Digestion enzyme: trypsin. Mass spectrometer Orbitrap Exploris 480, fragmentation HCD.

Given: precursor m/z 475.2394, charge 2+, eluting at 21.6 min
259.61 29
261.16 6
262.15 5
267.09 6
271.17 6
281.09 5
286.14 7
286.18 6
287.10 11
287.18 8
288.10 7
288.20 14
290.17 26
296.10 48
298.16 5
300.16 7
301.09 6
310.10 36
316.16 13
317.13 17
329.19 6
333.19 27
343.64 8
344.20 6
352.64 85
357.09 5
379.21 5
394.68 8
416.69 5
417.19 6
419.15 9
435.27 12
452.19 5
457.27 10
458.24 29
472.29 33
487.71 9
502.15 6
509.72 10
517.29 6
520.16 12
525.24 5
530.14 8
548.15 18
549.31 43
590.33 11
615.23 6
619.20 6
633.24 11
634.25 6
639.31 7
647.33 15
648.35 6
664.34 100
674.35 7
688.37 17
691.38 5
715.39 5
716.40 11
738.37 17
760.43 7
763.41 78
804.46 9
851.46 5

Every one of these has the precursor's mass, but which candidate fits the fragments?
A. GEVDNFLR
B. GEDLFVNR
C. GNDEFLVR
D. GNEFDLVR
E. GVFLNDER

A.

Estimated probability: 99%
Peaks accounted for: 664.34 y5; 763.41 y6; 549.31 y4; 288.20 y2; 435.27 y3; 286.14 b3